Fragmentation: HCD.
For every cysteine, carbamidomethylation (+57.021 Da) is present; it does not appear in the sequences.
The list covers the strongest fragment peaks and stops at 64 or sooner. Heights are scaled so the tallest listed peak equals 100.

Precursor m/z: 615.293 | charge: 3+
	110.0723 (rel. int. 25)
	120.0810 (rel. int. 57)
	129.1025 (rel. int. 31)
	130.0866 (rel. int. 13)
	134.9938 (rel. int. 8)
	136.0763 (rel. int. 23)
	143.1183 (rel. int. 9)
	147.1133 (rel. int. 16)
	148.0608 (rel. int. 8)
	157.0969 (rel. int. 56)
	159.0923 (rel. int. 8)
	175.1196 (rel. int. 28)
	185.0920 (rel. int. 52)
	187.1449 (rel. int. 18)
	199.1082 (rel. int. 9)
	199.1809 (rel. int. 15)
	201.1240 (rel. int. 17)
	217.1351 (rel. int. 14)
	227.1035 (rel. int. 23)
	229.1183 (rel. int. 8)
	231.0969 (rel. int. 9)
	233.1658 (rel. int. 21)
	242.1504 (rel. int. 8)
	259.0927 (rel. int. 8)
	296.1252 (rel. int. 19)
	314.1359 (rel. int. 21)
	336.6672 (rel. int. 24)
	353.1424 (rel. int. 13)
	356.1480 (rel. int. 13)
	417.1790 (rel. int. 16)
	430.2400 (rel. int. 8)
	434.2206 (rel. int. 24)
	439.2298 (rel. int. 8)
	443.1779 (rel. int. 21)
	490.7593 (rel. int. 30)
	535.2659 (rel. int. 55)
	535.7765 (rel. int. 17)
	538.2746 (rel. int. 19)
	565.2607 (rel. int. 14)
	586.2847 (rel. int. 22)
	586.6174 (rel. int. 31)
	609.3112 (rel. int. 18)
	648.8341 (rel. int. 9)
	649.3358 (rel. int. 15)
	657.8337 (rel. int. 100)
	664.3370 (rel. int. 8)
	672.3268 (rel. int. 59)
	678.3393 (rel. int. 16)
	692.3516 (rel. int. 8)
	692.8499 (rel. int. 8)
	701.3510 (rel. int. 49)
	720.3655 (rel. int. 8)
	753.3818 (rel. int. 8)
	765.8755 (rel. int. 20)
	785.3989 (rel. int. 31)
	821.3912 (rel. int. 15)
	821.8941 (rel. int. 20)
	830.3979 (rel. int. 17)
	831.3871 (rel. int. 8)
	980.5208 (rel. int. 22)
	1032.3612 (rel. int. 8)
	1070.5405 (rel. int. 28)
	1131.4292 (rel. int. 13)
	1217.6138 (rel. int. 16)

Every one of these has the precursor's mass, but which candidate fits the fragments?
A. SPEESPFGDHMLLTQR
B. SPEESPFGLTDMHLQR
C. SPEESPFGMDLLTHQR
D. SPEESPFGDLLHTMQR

D (SPEESPFGDLLHTMQR). Matches among the b and y ions: 12 for A, 12 for B, 12 for C and 16 for D.

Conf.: 0.99
What each peak is: H immonium (110.0723); F immonium (120.0810); a2 (157.0969); y1 (175.1196); b2 (185.0920); internal PE-CO (199.1082); internal DL-CO (201.1240); internal PE (227.1035); internal DL (229.1183); internal EE-CO (231.0969); internal EE (259.0927); b3-H2O (296.1252); b3 (314.1359); y5 2+ (336.6672); internal PEE (356.1480); internal PFGD (417.1790); y3 (434.2206); b4 (443.1779); y4 (535.2659); y9 2+ (535.7765); y15 3+ (586.2847); y15 3+ 13C (586.6174); y10 2+ (609.3112); y11-H2O 2+ (648.8341); y11 2+ (657.8337); y5 (672.3268); y12-H2O 2+ (692.3516); y12-H2O 2+ 13C (692.8499); y12 2+ (701.3510); y13 2+ (765.8755); y14-H2O 2+ (821.3912); y14-H2O 2+ 13C (821.8941); y14 2+ (830.3979); y9 (1070.5405); y10 (1217.6138)